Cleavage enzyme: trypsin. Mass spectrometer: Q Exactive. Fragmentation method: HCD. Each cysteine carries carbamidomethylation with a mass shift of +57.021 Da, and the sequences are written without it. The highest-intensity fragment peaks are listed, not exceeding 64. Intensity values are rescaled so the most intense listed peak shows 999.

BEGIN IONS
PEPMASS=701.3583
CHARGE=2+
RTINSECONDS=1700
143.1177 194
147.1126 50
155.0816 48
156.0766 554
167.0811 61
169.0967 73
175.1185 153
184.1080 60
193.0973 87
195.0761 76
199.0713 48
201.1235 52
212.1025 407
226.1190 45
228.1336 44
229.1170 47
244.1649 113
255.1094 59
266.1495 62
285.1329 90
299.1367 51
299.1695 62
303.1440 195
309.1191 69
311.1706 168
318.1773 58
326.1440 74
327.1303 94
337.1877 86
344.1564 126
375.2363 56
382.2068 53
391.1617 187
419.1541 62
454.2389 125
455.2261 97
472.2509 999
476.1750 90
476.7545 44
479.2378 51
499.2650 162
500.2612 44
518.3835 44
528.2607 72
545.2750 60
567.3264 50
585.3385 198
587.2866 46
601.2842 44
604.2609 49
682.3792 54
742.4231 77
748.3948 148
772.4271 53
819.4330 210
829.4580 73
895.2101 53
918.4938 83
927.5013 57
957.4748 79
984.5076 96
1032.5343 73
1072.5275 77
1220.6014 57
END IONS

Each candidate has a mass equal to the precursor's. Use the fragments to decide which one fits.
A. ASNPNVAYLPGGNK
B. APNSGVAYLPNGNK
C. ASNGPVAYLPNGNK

Option A.

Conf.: 0.99
What each peak is: 472.2509 is y(5); 212.1025 is internal PGG; 819.4330 is y(8); 585.3385 is y(6); 311.1706 is internal PNV; 748.3948 is y(7); 455.2261 is y(5)-NH3; 918.4938 is y(9); 326.1440 is internal NPN; 1032.5343 is y(10); 255.1094 is b(3)-H2O; 318.1773 is y(3); 382.2068 is internal PNVA; 299.1367 is internal SNP; 147.1126 is y(1)